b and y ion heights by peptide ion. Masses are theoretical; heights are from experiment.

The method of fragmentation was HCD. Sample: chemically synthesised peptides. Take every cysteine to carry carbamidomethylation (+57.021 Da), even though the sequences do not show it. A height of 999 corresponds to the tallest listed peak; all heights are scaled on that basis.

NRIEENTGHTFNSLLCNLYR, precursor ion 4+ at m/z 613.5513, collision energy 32
<pre>
- 175.1190 [120] y1
- 338.1823 [170] y2
- 363.1736 [90] y5²⁺
- 419.7156 [80] y6²⁺
- 451.2664 [140] y3
- 500.8990 [70] b13³⁺
- 513.2780 [30] b4
- 526.2494 [110] b9²⁺
- 565.3093 [390] y4
- 576.2885 [20] b15³⁺
- 576.7733 [200] b10²⁺
- 642.3206 [70] b5
- 650.3074 [150] b11²⁺
- 707.3289 [480] b12²⁺
- 725.3399 [999] y5
- 750.8449 [809] b13²⁺
- 756.3635 [40] b6
- 838.4240 [579] y6
- 857.4112 [20] b7
- 914.4326 [70] b8
- 1051.4916 [60] b9
</pre>

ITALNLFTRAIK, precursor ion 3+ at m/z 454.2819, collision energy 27
<pre>
- 147.1128 [70] y1
- 215.1390 [130] b2
- 260.1969 [20] y2
- 286.1761 [30] b3
- 368.2292 [10] y6²⁺
- 424.7713 [20] y7²⁺
- 481.7927 [140] y8²⁺
- 487.3351 [20] y4
- 513.3031 [20] b5
- 538.3348 [210] y9²⁺
- 573.8533 [779] y10²⁺
- 588.3828 [70] y5
- 624.3771 [999] y11²⁺
- 735.4512 [190] y6
- 848.5353 [90] y7
- 962.5782 [130] y8
- 1075.6622 [30] y9
- 1101.6415 [40] b10
</pre>

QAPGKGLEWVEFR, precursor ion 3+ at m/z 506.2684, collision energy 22
<pre>
- 200.1030 [162] b2
- 275.6528 [54] y4²⁺
- 322.1874 [108] y2
- 368.6925 [81] y5²⁺
- 451.2299 [243] y3
- 550.2984 [189] y4
- 582.3140 [108] y9²⁺
- 610.8248 [54] y10²⁺
- 659.3511 [999] y11²⁺
- 694.8697 [54] y12²⁺
- 736.3777 [135] y5
</pre>

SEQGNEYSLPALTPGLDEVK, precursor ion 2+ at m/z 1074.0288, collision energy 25
<pre>
- 246.1812 [20] y2
- 375.2238 [10] y3
- 490.2508 [30] y4
- 516.2049 [20] b5
- 645.2474 [70] b6
- 757.4091 [430] y7
- 808.3108 [60] b7
- 858.4567 [320] y8
- 895.3428 [40] b8
- 965.9915 [50] y18²⁺
- 971.5408 [60] y9
- 1008.4269 [150] b9
- 1042.5779 [40] y10
- 1139.6306 [999] y11
- 1176.5167 [10] b11
- 1252.7147 [120] y12
- 1289.6008 [70] b12
- 1339.7467 [190] y13
- 1390.6486 [70] b13
- 1502.8101 [120] y14
- 1631.8527 [20] y15
- 1802.9171 [10] y17
</pre>

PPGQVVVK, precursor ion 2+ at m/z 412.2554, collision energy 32
<pre>
- 147.1128 [410] y1
- 195.1128 [30] b2
- 246.1812 [210] y2
- 345.2496 [110] y3
- 363.7291 [709] y7²⁺
- 380.1928 [230] b4
- 444.3181 [70] y4
- 479.2613 [559] b5
- 572.3766 [40] y5
- 578.3297 [599] b6
- 629.3981 [320] y6
- 677.3981 [150] b7
- 726.4509 [999] y7
</pre>

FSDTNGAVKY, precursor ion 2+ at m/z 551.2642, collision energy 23
<pre>
- 182.0812 [819] y1
- 235.1077 [529] b2
- 310.1761 [599] y2
- 350.1347 [100] b3
- 409.2445 [100] y3
- 434.2140 [40] y8²⁺
- 451.1823 [100] b4
- 460.7273 [150] b9²⁺
- 480.2816 [80] y4
- 537.3031 [160] y5
- 651.3461 [200] y6
- 693.2839 [110] b7
- 752.3937 [240] y7
- 792.3522 [390] b8
- 867.4207 [999] y8
- 920.4472 [210] b9
- 954.4527 [769] y9
</pre>

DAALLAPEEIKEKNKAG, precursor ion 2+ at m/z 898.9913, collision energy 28
<pre>
- 187.0713 [130] b2
- 258.1085 [849] b3
- 275.1714 [80] y3
- 371.1925 [999] b4
- 389.2143 [80] y4
- 484.2766 [549] b5
- 517.3093 [80] y5
- 555.3137 [370] b6
- 621.8381 [320] y11²⁺
- 646.3519 [70] y6
- 657.3566 [320] y12²⁺
- 713.8986 [160] y13²⁺
- 761.9092 [20] b14²⁺
- 770.4407 [150] y14²⁺
- 774.4468 [90] y7
- 805.9592 [70] y15²⁺
- 825.9567 [220] b15²⁺
- 841.4778 [70] y16²⁺
- 861.4753 [160] b16²⁺
- 887.5309 [60] y8
- 910.4517 [30] b9
- 1016.5735 [40] y9
- 1023.5357 [20] b10
- 1145.6161 [20] y10
- 1242.6688 [849] y11
- 1280.6732 [30] b12
- 1313.7059 [310] y12
- 1408.7682 [20] b13
- 1426.7900 [60] y13
</pre>

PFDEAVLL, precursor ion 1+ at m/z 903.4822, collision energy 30
<pre>
- 245.1284 [180] b2
- 245.1860 [20] y2
- 360.1554 [699] b3
- 489.1980 [460] b4
- 560.2351 [999] b5
- 659.3035 [440] b6
- 772.3876 [70] b7
</pre>

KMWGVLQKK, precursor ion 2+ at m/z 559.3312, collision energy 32
<pre>
- 147.1128 [444] y1
- 260.1427 [127] b2
- 275.2078 [190] y2
- 403.2664 [111] y3
- 429.7634 [95] y7²⁺
- 446.2220 [127] b3
- 495.2837 [95] y8²⁺
- 516.3504 [159] y4
- 602.3119 [143] b5
- 615.4188 [63] y5
- 672.4403 [412] y6
- 715.3960 [95] b6
- 843.4545 [127] b7
- 858.5196 [999] y7
- 971.5495 [111] b8
- 989.5601 [539] y8
</pre>

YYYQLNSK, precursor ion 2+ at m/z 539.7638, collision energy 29
<pre>
- 147.1128 [20] y1
- 234.1448 [50] y2
- 327.1339 [220] b2
- 348.1878 [140] y3
- 376.7005 [30] y6²⁺
- 458.2322 [20] y7²⁺
- 461.2718 [200] y4
- 490.1973 [20] b3
- 589.3304 [160] y5
- 752.3937 [999] y6
- 915.4570 [240] y7
</pre>